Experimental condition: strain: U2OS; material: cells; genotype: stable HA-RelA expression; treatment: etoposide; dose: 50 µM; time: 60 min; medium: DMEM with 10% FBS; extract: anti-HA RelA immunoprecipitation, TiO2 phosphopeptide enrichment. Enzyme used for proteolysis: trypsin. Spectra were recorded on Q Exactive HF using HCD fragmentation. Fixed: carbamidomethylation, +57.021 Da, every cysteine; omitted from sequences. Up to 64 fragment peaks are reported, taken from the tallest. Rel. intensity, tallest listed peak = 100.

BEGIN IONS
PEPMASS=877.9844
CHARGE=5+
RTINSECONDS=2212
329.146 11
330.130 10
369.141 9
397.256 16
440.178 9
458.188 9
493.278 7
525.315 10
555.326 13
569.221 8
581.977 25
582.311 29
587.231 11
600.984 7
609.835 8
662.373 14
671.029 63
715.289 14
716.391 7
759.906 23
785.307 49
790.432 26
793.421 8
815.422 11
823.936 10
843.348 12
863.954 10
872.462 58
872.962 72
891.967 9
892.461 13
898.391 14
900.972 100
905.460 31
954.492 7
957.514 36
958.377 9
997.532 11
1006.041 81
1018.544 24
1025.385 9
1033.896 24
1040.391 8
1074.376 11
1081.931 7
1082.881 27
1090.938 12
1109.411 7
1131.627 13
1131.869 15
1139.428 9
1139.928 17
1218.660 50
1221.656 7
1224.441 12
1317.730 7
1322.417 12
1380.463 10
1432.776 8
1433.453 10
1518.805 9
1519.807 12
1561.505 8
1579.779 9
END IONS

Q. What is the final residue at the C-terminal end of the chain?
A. Lysine, written K.

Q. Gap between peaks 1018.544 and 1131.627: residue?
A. A residue mass of 113.084, that of leucine or isoleucine (L/I), matches the observed gap of 113.083.

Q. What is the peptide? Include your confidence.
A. GAAEEEQQDS[Phospho]GS[Phospho]EPRGDEDDIPLGPQSNVSLLDQHQHLK, almost certain, 99%

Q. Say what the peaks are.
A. {"329.146": "b4", "330.130": "AEE internal", "397.256": "y3", "440.178": "b5-H2O", "458.188": "b5", "493.278": "PLGPQ internal", "525.315": "y4", "569.221": "b6-H2O", "581.977": "y15+++", "582.311": "y15+++ isotope", "587.231": "b6", "600.984": "y16+++", "609.835": "y10++", "662.373": "y5", "671.029": "y18+++", "715.289": "b7", "716.391": "y12++", "759.906": "y13++", "790.432": "y6", "815.422": "y14-NH3++", "823.936": "y14++", "843.348": "b8", "863.954": "y15-NH3++", "872.462": "y15++", "872.962": "y15++ isotope", "891.967": "y16-H2O++", "892.461": "y16-NH3++", "900.972": "y16++", "905.460": "y7", "957.514": "y17++", "958.377": "b9", "997.532": "y18-NH3++", "1006.041": "y18++", "1018.544": "y8", "1082.881": "b20-H3PO4++", "1131.627": "y9", "1131.869": "b20++", "1139.428": "b21-H3PO4++", "1139.928": "b21-H3PO4++ isotope", "1218.660": "y10", "1317.730": "y11", "1380.463": "b13-H3PO4", "1518.805": "y13", "1519.807": "y13 isotope"}

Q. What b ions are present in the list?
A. b4, b5, b6, b7, b8, b9 and b20.

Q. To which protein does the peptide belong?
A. Probable ATP-dependent RNA helicase DDX41 (DDX41, Q9UJV9), residues 57 to 95.